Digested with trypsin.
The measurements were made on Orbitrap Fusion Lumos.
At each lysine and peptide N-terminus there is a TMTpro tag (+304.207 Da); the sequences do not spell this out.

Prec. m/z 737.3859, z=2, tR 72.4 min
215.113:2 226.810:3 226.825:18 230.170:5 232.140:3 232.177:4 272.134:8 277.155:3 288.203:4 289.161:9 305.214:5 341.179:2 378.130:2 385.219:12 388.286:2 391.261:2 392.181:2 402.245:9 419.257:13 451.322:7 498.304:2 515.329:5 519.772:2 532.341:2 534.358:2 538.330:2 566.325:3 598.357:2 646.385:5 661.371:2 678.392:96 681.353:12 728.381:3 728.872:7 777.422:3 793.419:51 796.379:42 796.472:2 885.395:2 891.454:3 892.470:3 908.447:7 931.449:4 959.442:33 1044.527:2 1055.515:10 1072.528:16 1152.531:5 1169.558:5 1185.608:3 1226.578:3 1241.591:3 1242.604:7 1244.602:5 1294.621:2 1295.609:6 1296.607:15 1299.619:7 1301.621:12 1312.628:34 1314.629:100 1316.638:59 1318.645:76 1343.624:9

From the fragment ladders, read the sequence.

For the precursor at m/z 737.3859 in charge state 2+, the neutral mass is 1472.757 Da.

Reading from the C-terminal end, the y series starts at water plus a proton (19.018):
y2 232.140: +213.122 = a gap consistent with G + R, or N + V
y3 289.161: +57.021 = G
y4 402.245: +113.084 = L/I
y5 515.329: +113.084 = L/I
y6 678.392: +163.063 = Y
y7 793.419: +115.027 = D
y8 908.447: +115.028 = D
y9 1055.515: +147.068 = F
From the last y ion to the whole peptide (MH+): 418.25 = N with the terminal +304.21

Start at 1.007 (a proton) and follow the b series from the N-terminus:
b1 419.257: +418.250 = N with the terminal +304.21
b2 566.325: +147.068 = F
b3 681.353: +115.028 = D
b4 796.379: +115.026 = D
b5 959.442: +163.063 = Y
b6 1072.528: +113.086 = L/I
b7 1185.608: +113.080 = L/I
Going from the last b ion to the whole peptide (MH+ minus water): 270.15 = a gap consistent with N + R

Reading, N- to C-terminus: NFDDYLLG[213.122] (unresolved stretches are given as masses). Mass does not tell L from I, so L stands for either.

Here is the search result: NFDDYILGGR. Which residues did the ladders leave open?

Gap 213.122 -> GR (213.123)
Whole peptide: calculated 1472.758 Da, measured 1472.757.

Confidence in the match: 0.99
Annotated peaks: y2 +GR at 232.140, y3 +G at 289.161, y4 +L at 402.245, y5 +I at 515.329, y6 +Y at 678.392, y7 +D at 793.419, y8 +D at 908.447, y9 +F at 1055.515, b1 +N at 419.257, b2 +F at 566.325, b3 +D at 681.353, b4 +D at 796.379, b5 +Y at 959.442, b6 +I at 1072.528, b7 +L at 1185.608, y2-NH3 at 215.113, y3-NH3 at 272.134, y4-NH3 at 385.219, y5-NH3 at 498.304, y6-NH3 at 661.371, a1 at 391.261, a2 at 538.330, a5 at 931.449, a6 at 1044.527, parent-H2O++ at 728.381, parent-NH3++ at 728.872, int(YI) at 277.155, int(FDD) at 378.130, int(DYI) at 392.181, intact tag at 305.214